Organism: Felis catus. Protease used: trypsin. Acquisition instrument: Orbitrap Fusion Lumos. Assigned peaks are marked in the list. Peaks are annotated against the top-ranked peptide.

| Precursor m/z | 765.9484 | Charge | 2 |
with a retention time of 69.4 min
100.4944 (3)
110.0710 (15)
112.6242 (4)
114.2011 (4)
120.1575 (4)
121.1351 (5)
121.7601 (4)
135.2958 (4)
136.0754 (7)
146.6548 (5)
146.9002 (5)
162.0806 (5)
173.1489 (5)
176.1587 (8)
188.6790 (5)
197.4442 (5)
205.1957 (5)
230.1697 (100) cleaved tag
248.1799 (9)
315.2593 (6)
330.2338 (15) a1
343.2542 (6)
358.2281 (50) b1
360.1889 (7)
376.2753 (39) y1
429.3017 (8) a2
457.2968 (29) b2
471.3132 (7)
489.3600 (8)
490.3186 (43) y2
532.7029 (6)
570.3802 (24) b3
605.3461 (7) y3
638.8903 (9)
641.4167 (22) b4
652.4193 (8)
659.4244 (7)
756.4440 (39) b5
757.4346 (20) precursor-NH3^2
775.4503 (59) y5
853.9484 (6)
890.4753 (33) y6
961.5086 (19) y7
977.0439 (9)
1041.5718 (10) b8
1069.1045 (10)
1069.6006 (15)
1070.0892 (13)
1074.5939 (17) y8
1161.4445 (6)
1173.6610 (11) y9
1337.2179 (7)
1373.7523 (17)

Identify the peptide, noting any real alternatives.
[TMT6plex]-QVLADGLDNK[TMT6plex] [99%]

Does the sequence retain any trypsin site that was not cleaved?
Zero.

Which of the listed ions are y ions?
y1, y2, y3, y5, y6, y7, y8 and y9.

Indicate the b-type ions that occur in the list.
b1, b2, b3, b4, b5 and b8.